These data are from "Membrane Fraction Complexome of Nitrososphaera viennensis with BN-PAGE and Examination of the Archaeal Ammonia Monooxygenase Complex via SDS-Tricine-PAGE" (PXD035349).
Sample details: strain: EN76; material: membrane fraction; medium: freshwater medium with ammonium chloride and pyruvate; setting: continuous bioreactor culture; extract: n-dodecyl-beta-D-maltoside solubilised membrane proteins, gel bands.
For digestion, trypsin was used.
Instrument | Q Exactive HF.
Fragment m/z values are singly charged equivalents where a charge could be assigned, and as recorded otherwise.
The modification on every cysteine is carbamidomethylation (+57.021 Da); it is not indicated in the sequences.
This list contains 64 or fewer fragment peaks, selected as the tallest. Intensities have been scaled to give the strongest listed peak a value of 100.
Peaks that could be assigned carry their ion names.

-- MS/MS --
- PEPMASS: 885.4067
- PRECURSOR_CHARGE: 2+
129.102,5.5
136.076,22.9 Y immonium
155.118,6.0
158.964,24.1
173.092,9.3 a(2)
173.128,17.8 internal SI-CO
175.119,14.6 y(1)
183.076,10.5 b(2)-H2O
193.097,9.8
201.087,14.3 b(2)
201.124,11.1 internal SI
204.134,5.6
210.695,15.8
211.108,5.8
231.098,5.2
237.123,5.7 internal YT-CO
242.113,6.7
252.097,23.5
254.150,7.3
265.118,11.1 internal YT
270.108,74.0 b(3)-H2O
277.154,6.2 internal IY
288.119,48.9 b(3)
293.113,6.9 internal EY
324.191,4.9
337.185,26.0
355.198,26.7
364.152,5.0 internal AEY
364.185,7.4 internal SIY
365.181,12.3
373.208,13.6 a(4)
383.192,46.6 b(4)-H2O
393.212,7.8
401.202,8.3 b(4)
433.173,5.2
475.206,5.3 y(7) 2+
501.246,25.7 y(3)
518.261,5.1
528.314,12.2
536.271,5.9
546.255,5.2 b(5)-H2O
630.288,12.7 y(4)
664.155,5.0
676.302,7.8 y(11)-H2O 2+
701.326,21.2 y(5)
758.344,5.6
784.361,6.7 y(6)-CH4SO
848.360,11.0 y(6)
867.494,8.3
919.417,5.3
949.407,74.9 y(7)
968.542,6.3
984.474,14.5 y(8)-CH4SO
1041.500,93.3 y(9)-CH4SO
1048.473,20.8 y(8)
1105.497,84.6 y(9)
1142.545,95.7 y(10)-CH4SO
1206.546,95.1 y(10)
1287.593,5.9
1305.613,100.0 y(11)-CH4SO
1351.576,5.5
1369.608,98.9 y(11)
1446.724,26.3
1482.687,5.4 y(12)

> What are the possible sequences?
EASIYTGVTM[Oxidation]AEYYR
Estimated probability: 0.99
Could also be: none in contention

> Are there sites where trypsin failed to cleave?
None were missed.

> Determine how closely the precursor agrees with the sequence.
m/z (calc) = 885.4062; error = +0.6 ppm.

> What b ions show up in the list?
b2, b3 and b4.